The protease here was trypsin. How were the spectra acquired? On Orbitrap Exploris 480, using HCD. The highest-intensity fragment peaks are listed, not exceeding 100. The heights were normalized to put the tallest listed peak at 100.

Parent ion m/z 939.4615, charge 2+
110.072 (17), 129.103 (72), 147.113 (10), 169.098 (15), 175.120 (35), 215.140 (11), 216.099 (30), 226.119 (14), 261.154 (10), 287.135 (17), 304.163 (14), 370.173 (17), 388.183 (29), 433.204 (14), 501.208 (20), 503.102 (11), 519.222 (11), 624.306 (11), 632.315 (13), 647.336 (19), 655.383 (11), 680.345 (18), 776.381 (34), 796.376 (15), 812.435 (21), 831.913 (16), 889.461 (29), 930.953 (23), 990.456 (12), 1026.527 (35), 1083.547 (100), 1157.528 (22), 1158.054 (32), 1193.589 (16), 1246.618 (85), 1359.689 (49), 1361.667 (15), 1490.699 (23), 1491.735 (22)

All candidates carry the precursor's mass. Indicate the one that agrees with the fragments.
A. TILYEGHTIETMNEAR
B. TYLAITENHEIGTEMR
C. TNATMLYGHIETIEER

Choice C (TNATMLYGHIETIEER). Matched b and y ions by option: 2 for A, 1 for B and 17 for C.

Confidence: almost certain, 99%
Peak identities: 175.120 is y1; 304.163 is y2; 433.204 is y3; 647.336 is y5; 776.381 is y6; 889.461 is y7; 1026.527 is y8; 1083.547 is y9; 1246.618 is y10; 1359.689 is y11; 680.345 is y11++; 831.913 is y14++; 216.099 is b2; 287.135 is b3; 388.183 is b4; 519.222 is b5; 632.315 is b6; 370.173 is b4-H2O; 501.208 is b5-H2O; 930.953 is parent-NH3++; 215.140 is internal TI; 110.072 is imm H